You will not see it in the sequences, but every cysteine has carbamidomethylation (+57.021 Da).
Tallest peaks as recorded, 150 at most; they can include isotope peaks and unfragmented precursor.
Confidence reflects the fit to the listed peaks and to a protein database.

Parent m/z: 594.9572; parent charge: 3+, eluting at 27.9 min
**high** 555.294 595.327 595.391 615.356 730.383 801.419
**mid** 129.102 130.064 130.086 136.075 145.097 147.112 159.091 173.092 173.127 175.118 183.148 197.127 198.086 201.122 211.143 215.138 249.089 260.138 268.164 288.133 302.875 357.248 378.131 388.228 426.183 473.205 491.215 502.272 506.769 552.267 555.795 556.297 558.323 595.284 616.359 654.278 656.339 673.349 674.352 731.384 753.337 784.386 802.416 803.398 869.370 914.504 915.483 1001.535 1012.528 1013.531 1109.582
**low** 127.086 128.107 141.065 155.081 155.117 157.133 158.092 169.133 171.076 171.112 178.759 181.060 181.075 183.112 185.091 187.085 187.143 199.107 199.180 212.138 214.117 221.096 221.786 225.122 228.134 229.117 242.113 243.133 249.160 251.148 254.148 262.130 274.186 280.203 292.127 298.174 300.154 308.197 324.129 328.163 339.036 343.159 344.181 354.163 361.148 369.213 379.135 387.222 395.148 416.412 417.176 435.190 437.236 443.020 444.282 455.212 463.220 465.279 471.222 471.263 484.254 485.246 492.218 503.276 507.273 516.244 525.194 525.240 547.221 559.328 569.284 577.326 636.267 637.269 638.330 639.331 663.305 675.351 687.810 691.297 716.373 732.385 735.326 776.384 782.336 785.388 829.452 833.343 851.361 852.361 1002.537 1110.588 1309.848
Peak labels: 801.419 is y7 | 730.383 is y6 | 615.356 is y5 | 136.075 is immonium Y | 502.272 is y4 | 175.118 is y1 | 802.416 is y7 iso1 | 491.215 is b4 | 378.131 is b3 | 249.089 is b2 | 616.359 is y5 iso1 | 731.384 is y6 iso1 | 654.278 is b5 | 784.386 is y7-NH3 | 1001.535 is y9 | 473.205 is b4-H2O | 914.504 is y8 | 388.228 is y3 | 869.370 is b7 | 636.267 is b5-H2O | 300.154 is int. LAD | 1002.537 is y9 iso1 | 851.361 is b7-H2O | 785.388 is y7-NH3 iso1 | 463.220 is a4 | 274.186 is y2 | 637.269 is b5-H2O iso1 | 492.218 is b4 iso1 | 852.361 is b7-H2O iso1 | 185.091 is b2-CH4SO | 503.276 is y4 iso1 | 782.336 is b6 | 732.385 is y6 iso2 | 485.246 is y4-NH3 | 221.096 is a2 | 379.135 is b3 iso1 | 158.092 is y1-NH3 | 344.181 is int. TEL | 343.159 is int. DLN
Rank 1: M[Oxidation]TELYQSLADLNNVR
How sure: 99%
Mods: oxidation on M1; Molecular formula: C75H123N21O27S; Intensity explained: 36%; Backbone bonds with an ion: 13 of 14; Source protein: Dystrophin (Dmd, P11531); Location: 3081-3095; Taxon: Mus musculus; Measured neutral mass: 1781.850 Da; Order not fixed by the main ion series: M1-T2

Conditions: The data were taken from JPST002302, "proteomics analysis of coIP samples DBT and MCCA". Biological source: Mus musculus. The sample: genotype: wild type; treatment: anti-MCCA antibody pull-down. Cleaved with trypsin. MS instrument: Q Exactive | fragmentation: HCD.